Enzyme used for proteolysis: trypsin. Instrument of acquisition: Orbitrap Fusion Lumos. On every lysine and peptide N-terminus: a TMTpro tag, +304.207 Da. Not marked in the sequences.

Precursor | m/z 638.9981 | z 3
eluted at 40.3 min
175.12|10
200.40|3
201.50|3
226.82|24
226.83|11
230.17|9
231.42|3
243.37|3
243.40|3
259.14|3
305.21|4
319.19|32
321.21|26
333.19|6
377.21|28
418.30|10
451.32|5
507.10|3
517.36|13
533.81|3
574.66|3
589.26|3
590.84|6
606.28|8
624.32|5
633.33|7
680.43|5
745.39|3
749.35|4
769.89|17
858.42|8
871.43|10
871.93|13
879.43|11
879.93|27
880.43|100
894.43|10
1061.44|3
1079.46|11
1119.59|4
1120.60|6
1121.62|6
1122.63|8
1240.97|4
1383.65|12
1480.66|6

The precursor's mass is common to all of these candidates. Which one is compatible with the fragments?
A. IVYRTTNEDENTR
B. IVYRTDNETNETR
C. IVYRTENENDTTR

Pick C, IVYRTENENDTTR. b and y ions with a match: 6 for A, 6 for B and 11 for C.

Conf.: 0.99
Ion assignments: y1+ at 175.12; y3+ at 377.21; y5+ at 606.28; y9+ at 1079.46; y12++ at 749.35; b1+ at 418.30; b2+ at 517.36; b3+ at 680.43; b6++ at 533.81; b7++ at 590.84; b10++ at 769.89; y2-NH3+ at 259.14; y5-NH3+ at 589.26; y9-H2O+ at 1061.44; y12-NH3+ at 1480.66; p-NH3+++ at 633.33; tag ion at 305.21